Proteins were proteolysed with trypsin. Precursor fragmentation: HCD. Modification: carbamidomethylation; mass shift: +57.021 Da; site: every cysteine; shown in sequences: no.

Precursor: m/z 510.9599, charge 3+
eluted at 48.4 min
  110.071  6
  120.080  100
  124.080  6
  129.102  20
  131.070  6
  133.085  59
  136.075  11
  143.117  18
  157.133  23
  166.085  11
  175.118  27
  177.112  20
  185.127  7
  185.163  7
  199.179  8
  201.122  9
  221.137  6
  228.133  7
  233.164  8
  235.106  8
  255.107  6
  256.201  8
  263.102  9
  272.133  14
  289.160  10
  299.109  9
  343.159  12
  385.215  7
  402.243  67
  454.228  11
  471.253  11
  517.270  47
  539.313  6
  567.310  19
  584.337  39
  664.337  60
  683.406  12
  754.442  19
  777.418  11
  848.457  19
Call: KLDNLVAIFDINR
Confidence in the match: confident, 99%
Mods: none
Chemical formula: C69H115N19O20
Precursor mass error: +0.8 ppm
Matched intensity: 70%
Measured neutral mass: 1529.858 Da
Specificity: one end was not made by the enzyme
Residues the ladder does not order: K1-N4
Fragment ions: y1 at 175.118; y2 at 289.160; y3 at 402.243; y4 at 517.270; y5 at 664.337; y6 at 777.418; y7 at 848.457; b4 at 471.253; b5 at 584.337; b6 at 683.406; b7 at 754.442; y2-NH3 at 272.133; y3-NH3 at 385.215; b4-NH3 at 454.228; b5-NH3 at 567.310; internal-AI-CO at 157.133; internal-AI at 185.127; internal-NL at 228.133; internal-FD-CO at 235.106; internal-FD at 263.102; internal-LDN at 343.159; imm(F) at 120.080